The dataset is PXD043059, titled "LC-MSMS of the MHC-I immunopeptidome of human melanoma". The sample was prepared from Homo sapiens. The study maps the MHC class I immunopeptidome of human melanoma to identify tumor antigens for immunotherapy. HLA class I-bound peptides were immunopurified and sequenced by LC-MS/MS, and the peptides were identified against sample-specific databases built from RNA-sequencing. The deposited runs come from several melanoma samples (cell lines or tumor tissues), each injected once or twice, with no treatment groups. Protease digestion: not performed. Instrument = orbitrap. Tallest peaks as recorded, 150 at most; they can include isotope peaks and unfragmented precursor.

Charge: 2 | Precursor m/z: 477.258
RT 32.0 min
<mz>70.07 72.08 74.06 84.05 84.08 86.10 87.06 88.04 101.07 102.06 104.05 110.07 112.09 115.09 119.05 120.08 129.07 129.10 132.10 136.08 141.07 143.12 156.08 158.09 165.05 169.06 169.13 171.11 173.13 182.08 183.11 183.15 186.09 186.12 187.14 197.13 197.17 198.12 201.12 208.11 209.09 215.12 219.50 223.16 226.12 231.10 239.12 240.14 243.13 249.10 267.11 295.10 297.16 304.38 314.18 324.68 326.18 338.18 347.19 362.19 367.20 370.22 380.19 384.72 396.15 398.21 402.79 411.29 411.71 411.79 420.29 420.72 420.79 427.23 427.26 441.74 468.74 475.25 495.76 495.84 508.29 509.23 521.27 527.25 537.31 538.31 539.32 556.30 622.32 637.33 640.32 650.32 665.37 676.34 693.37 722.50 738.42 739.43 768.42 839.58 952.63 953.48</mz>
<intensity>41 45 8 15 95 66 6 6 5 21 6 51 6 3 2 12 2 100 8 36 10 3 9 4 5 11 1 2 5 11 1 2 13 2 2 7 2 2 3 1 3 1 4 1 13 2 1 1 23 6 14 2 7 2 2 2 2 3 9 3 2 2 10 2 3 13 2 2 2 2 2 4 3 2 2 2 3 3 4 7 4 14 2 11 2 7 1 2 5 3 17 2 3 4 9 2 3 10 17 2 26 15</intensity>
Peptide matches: {"ANKIEHEL": "high"}
Modifications: none | Monoisotopic mass: 952.4978 Da | Intensity explained: 47% | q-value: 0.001 | Observed mass: 952.501 Da
Fragment ions:
84.08 → imm. K-NH3
86.10 → imm. L/I
110.07 → imm. H
243.13 → y2-H2O
102.06 → imm. E
640.32 → y5
768.42 → y6
84.05 → imm. E-H2O
509.23 → y4-H2O
398.21 → y3
186.09 → b2
169.06 → b2-NH3
527.25 → y4
380.19 → y3-H2O
693.37 → b6
347.19 → b6++
132.10 → y1
297.16 → b3-NH3
87.06 → imm. N
622.32 → y5-H2O
676.34 → b6-NH3
508.29 → internal-KIEH
158.09 → a2
468.74 → parent-NH3++
396.15 → internal-EHE
338.18 → b6-H2O++
665.37 → a6
556.30 → b5
384.72 → y6++
441.74 → y7++
427.26 → b4
411.71 → b7++
314.18 → b3